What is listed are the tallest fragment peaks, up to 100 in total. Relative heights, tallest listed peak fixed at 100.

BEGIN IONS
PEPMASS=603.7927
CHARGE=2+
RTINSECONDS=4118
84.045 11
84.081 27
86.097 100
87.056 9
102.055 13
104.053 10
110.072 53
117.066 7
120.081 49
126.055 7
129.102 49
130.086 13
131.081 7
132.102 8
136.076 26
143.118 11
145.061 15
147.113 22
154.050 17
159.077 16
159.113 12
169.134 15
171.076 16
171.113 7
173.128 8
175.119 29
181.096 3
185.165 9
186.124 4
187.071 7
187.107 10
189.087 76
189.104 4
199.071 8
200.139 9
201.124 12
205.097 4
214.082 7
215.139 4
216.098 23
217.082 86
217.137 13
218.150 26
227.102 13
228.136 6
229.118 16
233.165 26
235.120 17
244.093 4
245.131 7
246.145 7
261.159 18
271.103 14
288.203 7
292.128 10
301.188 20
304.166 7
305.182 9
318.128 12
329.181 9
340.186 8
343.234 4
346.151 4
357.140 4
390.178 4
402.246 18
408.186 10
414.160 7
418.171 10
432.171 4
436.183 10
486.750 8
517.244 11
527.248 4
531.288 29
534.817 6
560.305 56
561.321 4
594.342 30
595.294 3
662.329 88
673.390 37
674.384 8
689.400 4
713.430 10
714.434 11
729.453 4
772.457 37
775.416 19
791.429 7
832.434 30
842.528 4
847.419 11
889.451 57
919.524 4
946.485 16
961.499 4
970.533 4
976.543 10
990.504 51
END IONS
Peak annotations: [(175.119, "y1 +R"), (288.203, "y2 +L"), (402.246, "y3 +N"), (531.288, "y4 +E"), (662.329, "y5 +M"), (775.416, "y6 +I"), (832.434, "y7 +G"), (889.451, "y8 +G"), (990.504, "y9 +T"), (217.082, "b2 +SE"), (318.128, "b3 +T"), (432.171, "b5 +GG"), (486.750, "y9-18^2+"), (199.071, "b2-18"), (357.140, "b4-18"), (414.160, "b5-18"), (527.248, "b6-18"), (189.087, "a2"), (216.098, "TGG internal"), (228.136, "GGI internal"), (329.181, "TGGI internal"), (84.045, "imm. E-18"), (86.097, "imm. L/I"), (87.056, "imm. N"), (102.055, "imm. E"), (104.053, "imm. M")]
Proposed peptide: SETGGIMENLR
ID confidence: 0.99
Alternatives: none close
Mods: none
Theoretical neutral mass: 1205.5710 Da
Mass error: -0.2 ppm
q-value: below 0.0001
From protein: Peptidase M16 C-terminal domain-containing protein (NEMVEDRAFT_v1g246739, A7SQB7)
Protein positions: 217-227
Residues the ladder does not order: S1-E2

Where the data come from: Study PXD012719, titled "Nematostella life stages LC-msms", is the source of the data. Species: Nematostella vectensis. Proteolysis: trypsin. Acquired on Q Exactive with HCD.